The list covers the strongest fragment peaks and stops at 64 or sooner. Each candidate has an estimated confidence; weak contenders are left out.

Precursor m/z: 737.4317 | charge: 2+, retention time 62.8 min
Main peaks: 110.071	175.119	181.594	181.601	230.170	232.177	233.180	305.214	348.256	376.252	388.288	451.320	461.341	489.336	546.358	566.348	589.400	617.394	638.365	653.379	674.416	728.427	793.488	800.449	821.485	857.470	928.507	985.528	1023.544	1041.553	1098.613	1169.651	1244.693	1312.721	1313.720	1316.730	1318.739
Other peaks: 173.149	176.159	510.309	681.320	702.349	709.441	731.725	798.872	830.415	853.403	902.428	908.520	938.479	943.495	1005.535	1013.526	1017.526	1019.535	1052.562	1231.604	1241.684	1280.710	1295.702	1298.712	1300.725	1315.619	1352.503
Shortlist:
- (+304.21)-ALGAGFSDK(+304.21) | 99%
Modified residues: a TMTpro tag on the N-terminus and a TMTpro tag on K9; Chemical formula: C54[13C]14H110N12[15N]4O19; Error: +0.3 ppm; Cleavages seen: 8 of 8; Termini: one end was not made by the enzyme; Residues whose order the peaks leave open: none
Identified fragments: intact tag (305.214); a1 (348.256); b1 (376.252); y1 (451.320); a2 (461.341); b2 (489.336); b3 (546.358); y2 (566.348); a4 (589.400); b4 (617.394); y3 (653.379); b5 (674.416); prec-H2O²⁺ (728.427); a6 (793.488); y4 (800.449); b6 (821.485); y5 (857.470); b7 (908.520); y6 (928.507); y7 (985.528); b8-H2O (1005.535); b8 (1023.544); y8 (1098.613)

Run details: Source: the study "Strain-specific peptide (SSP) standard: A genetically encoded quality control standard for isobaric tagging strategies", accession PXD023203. Origin (species): Mus musculus. Conditions of this sample: material: liver; mixed channels: liver from 8 mouse strains (129S1/SvImJ, A/J, C57BL/6J, CAST/EiJ, NOD/ShiLtJ, NZO/HlLtJ, PWK/PhJ, WSB/EiJ). Protease for the digest: trypsin. Acquired on Orbitrap Eclipse with HCD.